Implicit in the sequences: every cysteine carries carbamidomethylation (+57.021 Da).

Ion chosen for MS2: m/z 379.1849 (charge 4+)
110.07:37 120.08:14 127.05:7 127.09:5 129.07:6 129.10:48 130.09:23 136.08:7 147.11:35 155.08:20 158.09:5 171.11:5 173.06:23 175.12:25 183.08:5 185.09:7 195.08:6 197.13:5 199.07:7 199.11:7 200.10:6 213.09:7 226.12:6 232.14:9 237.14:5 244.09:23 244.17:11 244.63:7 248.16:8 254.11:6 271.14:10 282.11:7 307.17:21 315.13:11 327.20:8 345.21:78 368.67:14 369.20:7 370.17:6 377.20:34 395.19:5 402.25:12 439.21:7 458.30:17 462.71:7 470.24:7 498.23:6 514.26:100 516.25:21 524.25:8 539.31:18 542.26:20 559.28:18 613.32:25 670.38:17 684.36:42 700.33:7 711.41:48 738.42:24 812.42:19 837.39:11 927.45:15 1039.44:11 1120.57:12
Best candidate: GDKNTADGAAVHAMR (prob. 99%)
PTMs: none
Elemental formula: C60H100N22O22S
Error: +0.1 ppm
Matched intensity: 39%
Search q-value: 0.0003
Precursor neutral mass: 1512.710 Da
Order not shown by the fragments: G1-D2, K3-T5, G8-A9, A13-M14
What each peak is:
110.07 → imm(H)
158.09 → y1-NH3
173.06 → b2
175.12 → y1
200.10 → int(GAA)
244.09 → int(ADG)
307.17 → y5 2+
315.13 → int(ADGA)
377.20 → y3
498.23 → b5-H2O
514.26 → y4
516.25 → b5
613.32 → y5
684.36 → y6
812.42 → y8
927.45 → y9

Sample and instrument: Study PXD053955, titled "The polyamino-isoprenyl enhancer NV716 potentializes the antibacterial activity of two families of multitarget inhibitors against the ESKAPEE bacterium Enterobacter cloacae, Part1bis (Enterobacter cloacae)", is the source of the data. Species: Enterobacter cloacae. The sample: strain: ATCC 23355; material: cell lysate; extract: streptavidin enrichment of click-labelled proteins. The sample was digested using trypsin. Measured on Q Exactive Plus. Multiply charged fragments may be listed at their singly charged m/z, since the data were charge-deconvoluted.